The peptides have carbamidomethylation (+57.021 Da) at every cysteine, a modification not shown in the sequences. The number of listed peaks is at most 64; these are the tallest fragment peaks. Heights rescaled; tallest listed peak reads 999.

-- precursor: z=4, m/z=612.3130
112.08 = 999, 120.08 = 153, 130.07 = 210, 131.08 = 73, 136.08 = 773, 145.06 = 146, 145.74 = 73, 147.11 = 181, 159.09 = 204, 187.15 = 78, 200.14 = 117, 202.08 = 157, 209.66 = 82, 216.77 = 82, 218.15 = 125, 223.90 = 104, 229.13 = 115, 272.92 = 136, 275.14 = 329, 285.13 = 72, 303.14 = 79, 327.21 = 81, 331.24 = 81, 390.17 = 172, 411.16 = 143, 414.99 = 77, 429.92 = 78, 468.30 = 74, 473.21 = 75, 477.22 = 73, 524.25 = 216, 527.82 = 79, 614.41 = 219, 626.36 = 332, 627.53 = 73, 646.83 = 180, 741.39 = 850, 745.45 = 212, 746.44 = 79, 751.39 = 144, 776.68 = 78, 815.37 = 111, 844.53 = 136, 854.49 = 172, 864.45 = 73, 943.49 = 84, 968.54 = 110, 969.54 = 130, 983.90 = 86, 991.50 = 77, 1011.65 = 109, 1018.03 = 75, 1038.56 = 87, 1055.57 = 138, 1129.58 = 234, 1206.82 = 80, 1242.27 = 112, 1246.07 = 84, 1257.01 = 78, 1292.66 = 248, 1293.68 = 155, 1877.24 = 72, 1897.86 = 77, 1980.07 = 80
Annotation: 147.11 = y1, 218.15 = y2, 331.24 = y3, 468.30 = y4, 626.36 = y6, 741.39 = y7, 854.49 = y8, 968.54 = y9, 1055.57 = y10, 303.14 = b2, 390.17 = b3, 943.49 = b9, 200.14 = y2-H2O, 285.13 = b2-H2O, 112.08 = a1, 275.14 = a2, 145.06 = int. SG, 202.08 = int. SN, 411.16 = int. DGTH, 136.08 = imm(Y), 159.09 = imm(W), 969.54 = y9 iso1
Proposed peptide: [+42.0106]-PYSSGGPRVWYVSNIDGTHIAK
Estimated probability: 0.90
Share of listed intensity explained: 54%
Species: Homo sapiens
Measured neutral mass: 2445.223 Da

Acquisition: The analysed material came from Homo sapiens. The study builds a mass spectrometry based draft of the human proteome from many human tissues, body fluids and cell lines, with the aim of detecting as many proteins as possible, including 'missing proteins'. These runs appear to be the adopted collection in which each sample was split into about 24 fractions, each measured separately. Proteins were proteolysed with trypsin. Fragmentation mode: HCD.